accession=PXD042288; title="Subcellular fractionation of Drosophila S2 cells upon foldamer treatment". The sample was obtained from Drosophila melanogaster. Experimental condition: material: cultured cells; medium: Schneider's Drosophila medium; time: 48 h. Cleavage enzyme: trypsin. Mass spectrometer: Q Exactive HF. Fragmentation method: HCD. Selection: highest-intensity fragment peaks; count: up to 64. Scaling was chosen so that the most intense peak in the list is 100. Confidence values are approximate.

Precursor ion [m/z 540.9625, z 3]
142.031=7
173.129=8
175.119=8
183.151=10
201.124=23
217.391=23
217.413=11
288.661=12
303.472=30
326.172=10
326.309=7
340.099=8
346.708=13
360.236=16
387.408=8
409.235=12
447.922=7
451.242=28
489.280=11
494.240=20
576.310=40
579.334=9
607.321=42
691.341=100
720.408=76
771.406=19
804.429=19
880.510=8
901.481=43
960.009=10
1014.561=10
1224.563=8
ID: DLQHLLPIDSEGKR
Est. probability: 99%
PTMs: none; Calculated mass: 1619.8631 Da; Mass error: +1.6 ppm; Intensity explained: 72%; Bond coverage: 9 of 13
Fragment annotation:
691.34 → y6
720.41 → b6
901.48 → y8
607.32 → b5
576.31 → y5
451.24 → y8²⁺
201.12 → a2
494.24 → b4
804.43 → y7
360.24 → y3
409.24 → b7²⁺
288.66 → y5²⁺
489.28 → y4
326.17 → int(PID)
1014.56 → y9
175.12 → y1